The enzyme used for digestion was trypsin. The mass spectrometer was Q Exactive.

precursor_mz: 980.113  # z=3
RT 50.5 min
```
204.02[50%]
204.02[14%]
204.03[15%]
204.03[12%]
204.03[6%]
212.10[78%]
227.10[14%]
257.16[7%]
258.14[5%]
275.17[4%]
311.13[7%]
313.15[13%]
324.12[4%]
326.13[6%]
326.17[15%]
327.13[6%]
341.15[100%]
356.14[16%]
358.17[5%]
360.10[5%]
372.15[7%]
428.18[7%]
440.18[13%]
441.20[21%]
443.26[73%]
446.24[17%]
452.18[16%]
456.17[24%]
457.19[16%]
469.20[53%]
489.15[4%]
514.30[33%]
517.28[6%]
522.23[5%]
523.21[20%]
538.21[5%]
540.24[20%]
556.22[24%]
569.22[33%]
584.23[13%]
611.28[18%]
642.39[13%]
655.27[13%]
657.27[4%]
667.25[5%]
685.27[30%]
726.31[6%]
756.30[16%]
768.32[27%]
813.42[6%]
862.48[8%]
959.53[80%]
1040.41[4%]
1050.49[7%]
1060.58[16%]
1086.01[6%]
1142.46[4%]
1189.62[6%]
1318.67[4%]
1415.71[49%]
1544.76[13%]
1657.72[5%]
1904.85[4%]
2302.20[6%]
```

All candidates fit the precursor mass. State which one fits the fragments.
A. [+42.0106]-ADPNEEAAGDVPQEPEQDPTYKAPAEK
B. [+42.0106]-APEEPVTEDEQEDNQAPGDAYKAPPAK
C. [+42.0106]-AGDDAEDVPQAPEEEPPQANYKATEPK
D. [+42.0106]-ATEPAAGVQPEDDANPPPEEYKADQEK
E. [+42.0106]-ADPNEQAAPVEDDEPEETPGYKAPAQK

Best fit: E
How many b and y ions match? 4 for A, 0 for B, 1 for C, 1 for D and 17 for E.

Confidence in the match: 99%
Fragment ions: y2 = 275.17 | y4 = 443.26 | y5 = 514.30 | y6 = 642.39 | y8 = 862.48 | y9 = 959.53 | y10 = 1060.58 | y11 = 1189.62 | y12 = 1318.67 | y13 = 1415.71 | y14 = 1544.76 | y19++ = 1050.49 | y20++ = 1086.01 | b3 = 326.13 | b4 = 440.18 | b5 = 569.22 | b7 = 768.32 | y2-H2O = 257.16 | y2-NH3 = 258.14 | int PVE = 326.17 | int DPN = 327.13 | int PNE = 341.15 | int EPE = 356.14 | int EDD = 360.10 | int NEQ = 372.15 | int PVED = 441.20 | int PGYK = 446.24 | int DPNE = 456.17 | int PEET = 457.19 | int PNEQ = 469.20 | int EDDE = 489.15 | int PGYKA = 517.28 | int PNEQA = 540.24 | int PVEDD = 556.22 | int PNEQAA = 611.28 | int PVEDDE = 685.27